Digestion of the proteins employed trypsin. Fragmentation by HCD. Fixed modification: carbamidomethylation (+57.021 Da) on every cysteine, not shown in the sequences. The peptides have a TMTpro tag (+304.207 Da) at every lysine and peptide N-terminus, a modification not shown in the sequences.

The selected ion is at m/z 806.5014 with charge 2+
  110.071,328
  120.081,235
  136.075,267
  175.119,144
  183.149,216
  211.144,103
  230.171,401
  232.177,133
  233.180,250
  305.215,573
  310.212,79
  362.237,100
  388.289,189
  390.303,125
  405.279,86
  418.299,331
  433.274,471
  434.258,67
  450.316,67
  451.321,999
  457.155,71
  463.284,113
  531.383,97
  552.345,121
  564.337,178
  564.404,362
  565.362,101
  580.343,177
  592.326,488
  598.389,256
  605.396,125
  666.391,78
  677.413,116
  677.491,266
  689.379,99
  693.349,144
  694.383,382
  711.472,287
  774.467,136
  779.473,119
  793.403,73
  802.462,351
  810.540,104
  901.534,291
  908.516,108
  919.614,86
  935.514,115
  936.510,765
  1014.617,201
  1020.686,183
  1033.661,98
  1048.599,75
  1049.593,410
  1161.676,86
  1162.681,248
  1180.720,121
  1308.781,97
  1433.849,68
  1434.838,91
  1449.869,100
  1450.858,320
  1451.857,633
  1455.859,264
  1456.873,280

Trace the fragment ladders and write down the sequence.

The precursor sits at m/z 806.5014 with charge 2+, so the neutral mass is 1610.988 Da.

The y ions, taken from the C-terminus, build up from water plus a proton (19.018):
y1 451.321: +432.303 = K(+304.21)
y2 598.389: +147.068 = F
y3 711.472: +113.083 = L/I
y4 810.540: +99.068 = V
y6 1020.686: +210.146 = a gap that may be L/I + P (this step gives no order)
End of the y ladder to MH+: 591.31 = a stretch that the mass alone does not identify

b-ion series, N-terminus onward, starting at 1.007 (a proton):
b1 362.237: +361.230 = G with the terminal +304.21
b2 463.284: +101.047 = T
b3 592.326: +129.042 = E
b4 689.379: +97.053 = P
b5 802.462: +113.083 = L/I
b6 901.534: +99.072 = V
b7 1014.617: +113.083 = L/I
b8 1161.676: +147.059 = F
Beyond the last b ion, up to the whole peptide (MH+, less water): 432.31 = K(+304.21)

Peptide match GTEPLVLFK; calc. mass 1610.989 Da. Caveat: nothing in these steps tells L from I.

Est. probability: 99%
Annotated peaks:
| m/z | ion |
|---|---|
| 451.321 | y_1 |
| 305.215 | whole tag |
| 592.326 | b_3 |
| 802.462 | b_5 |
| 901.534 | b_6 |
| 711.472 | y_3 |
| 598.389 | y_2 |
| 120.081 | immonium F |
| 1014.617 | b_7 |
| 1020.686 | y_6 |
| 564.337 | a_3 |
| 774.467 | a_5 |
| 463.284 | b_2 |
| 810.540 | y_4 |
| 362.237 | b_1 |
| 689.379 | b_4 |
| 1161.676 | b_8 |
| 310.212 | internal-PLV |